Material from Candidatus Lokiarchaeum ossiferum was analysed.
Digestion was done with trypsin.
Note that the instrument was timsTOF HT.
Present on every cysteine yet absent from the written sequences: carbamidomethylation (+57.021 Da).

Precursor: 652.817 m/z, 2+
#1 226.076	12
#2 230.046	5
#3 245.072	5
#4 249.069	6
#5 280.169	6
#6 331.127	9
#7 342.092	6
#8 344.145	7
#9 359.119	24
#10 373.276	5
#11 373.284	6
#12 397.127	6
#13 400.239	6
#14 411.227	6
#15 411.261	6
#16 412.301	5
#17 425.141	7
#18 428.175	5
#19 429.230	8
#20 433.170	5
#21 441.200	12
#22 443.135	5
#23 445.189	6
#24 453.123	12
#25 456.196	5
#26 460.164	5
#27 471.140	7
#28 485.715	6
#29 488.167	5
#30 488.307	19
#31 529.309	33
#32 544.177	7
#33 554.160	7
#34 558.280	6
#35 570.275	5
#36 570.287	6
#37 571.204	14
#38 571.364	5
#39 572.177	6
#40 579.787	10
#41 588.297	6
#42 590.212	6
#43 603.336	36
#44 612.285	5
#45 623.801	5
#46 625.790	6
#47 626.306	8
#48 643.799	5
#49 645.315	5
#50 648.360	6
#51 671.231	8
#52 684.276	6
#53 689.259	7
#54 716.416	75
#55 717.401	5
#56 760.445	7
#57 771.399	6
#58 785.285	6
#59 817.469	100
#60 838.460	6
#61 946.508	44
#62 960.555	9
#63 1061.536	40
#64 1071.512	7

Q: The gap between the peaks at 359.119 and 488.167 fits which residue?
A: Between the peaks lies a gap of 129.048, matching glutamate (E), for which the residue mass is 129.043.

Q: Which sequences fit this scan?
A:
* [Acetyl]-SNDETLDDILK [confident]

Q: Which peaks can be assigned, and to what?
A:
m/z 373.284: y3
m/z 488.307: y4
m/z 603.336: y5
m/z 716.416: y6
m/z 817.469: y7
m/z 946.508: y8
m/z 1061.536: y9
m/z 588.297: y10^2
m/z 359.119: b3
m/z 488.167: b4
m/z 400.239: y7-18^2
m/z 579.787: y10-17^2
m/z 342.092: b3-17
m/z 471.140: b4-17
m/z 571.204: b5-18
m/z 572.177: b5-17
m/z 684.276: b6-18
m/z 331.127: a3
m/z 460.164: a4
m/z 643.799: p-18^2
m/z 344.145: LDD internal